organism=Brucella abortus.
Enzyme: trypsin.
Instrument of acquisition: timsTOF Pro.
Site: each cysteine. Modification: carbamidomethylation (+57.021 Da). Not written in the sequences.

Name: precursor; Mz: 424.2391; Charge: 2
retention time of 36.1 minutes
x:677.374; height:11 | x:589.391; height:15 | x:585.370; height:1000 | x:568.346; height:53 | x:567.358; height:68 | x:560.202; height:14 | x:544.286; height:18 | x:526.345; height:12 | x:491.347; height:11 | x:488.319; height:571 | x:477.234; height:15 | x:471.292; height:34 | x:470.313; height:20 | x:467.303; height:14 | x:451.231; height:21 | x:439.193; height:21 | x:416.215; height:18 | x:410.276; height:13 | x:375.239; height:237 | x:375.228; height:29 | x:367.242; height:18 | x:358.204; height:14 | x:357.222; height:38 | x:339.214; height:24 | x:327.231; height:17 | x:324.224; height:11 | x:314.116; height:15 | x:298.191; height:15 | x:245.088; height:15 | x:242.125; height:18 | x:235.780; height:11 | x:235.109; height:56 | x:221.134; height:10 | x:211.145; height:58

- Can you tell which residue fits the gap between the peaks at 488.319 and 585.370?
  The observed gap, 97.051, agrees with the residue mass of proline (P), 97.053.

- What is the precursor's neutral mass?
  It is 846.464 Da, since (m/z − 1.00728) × 2 gives that value.

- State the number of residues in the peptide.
  Length: 7 residues.

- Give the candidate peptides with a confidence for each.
  - DFPILSR (0.98)

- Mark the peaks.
  internal PI: 211.145
a2: 235.109
b2-H2O: 245.088
y3-H2O: 357.222
y3-NH3: 358.204
y3: 375.239
y4-H2O: 470.313
y4-NH3: 471.292
y4: 488.319
y5-H2O: 567.358
y5-NH3: 568.346
y5: 585.370

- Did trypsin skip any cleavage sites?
  No, none.

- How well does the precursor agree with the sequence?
  Against the calculated m/z of 424.2373, the error is +4.4 ppm.

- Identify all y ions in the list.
  y3, y4 and y5.

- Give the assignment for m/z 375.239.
  Identity of m/z 375.239: y3 - the last 3 residues (LSR), charge 1+.